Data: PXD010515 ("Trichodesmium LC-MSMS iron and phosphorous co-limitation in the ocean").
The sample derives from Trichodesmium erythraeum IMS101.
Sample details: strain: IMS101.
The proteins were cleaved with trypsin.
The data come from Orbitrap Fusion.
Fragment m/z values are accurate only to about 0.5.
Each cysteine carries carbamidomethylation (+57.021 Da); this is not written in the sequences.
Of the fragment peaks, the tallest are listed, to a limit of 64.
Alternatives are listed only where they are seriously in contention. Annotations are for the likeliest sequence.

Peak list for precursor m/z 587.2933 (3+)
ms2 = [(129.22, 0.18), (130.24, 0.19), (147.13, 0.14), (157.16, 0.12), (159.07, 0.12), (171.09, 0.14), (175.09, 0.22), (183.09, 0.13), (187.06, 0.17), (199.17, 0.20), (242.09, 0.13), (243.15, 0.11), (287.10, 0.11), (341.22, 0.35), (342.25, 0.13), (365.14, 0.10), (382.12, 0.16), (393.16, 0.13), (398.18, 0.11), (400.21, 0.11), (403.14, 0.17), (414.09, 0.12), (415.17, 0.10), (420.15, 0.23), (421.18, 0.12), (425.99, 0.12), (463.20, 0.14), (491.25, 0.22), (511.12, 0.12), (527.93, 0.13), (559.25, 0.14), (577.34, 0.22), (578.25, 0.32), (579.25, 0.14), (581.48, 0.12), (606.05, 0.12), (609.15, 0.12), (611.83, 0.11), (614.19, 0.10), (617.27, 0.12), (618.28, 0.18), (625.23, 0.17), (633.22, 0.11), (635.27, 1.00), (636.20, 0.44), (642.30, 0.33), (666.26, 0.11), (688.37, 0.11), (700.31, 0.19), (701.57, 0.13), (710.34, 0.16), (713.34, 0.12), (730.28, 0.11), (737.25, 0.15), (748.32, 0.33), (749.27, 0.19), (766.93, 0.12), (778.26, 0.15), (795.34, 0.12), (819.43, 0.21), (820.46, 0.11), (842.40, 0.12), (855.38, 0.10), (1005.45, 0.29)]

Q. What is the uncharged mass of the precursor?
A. 1758.858 Da, from (m/z − 1.00728) × 3.

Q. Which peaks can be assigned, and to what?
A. y1 (175.09) | y4 (420.15) | y5 (491.25) | y6 (578.25) | y7 (635.27) | y8 (748.32) | y9 (819.43) | y11 (1005.45) | b6 (642.30) | y4-NH3 (403.14) | y7-H2O (617.27) | y7-NH3 (618.28) | b6-NH3 (625.23) | b8-NH3 (795.34) | precursor-H2O^3 (581.48) | y6 iso1 (579.25) | y7 iso1 (636.20) | y8 iso1 (749.27) | y9 iso1 (820.46)

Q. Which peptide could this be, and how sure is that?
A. IEDGNLIGEALGSAGGMR
Estimated confidence: confident

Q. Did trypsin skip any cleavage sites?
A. It has none.